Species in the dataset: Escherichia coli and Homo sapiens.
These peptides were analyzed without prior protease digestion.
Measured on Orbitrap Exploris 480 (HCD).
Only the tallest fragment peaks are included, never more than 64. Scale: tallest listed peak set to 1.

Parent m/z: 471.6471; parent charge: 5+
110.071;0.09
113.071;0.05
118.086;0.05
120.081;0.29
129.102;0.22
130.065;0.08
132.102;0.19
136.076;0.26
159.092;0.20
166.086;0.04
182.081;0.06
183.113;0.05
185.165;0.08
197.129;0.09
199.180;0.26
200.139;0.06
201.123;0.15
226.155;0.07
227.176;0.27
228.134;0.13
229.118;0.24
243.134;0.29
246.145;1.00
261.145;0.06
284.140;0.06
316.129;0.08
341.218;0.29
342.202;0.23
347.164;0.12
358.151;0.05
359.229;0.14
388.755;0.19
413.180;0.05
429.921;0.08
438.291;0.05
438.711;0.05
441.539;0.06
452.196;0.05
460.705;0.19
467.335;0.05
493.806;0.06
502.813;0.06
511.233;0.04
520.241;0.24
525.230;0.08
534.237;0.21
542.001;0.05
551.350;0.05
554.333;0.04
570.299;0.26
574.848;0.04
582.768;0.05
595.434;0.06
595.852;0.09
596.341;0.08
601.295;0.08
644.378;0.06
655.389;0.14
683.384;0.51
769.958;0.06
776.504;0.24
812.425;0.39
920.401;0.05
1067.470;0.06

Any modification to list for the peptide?
No reportable modification.

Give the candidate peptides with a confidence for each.
YGHFGRDSFPWEVPKKLKY - near certain, 99%

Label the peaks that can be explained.
imm(H) at 110.07, imm(F) at 120.08, imm(Y) at 136.08, imm(W) at 159.09, y_1 at 182.08, b_3 at 358.15, y_6++ at 388.76, internal PWE at 413.18, y_10+++ at 429.92, y_7++ at 438.29, b_8-NH3++ at 452.20, b_8++ at 460.71, internal PKKL at 467.34, y_8-H2O++ at 493.81, y_8++ at 502.81, b_9-H2O++ at 525.23, b_9++ at 534.24, y_4 at 551.35, b_10++ at 582.77, internal PKKLK at 595.43, y_9++ at 595.85, y_10++ at 644.38, y_6 at 776.50, b_8 at 920.40, b_9 at 1067.47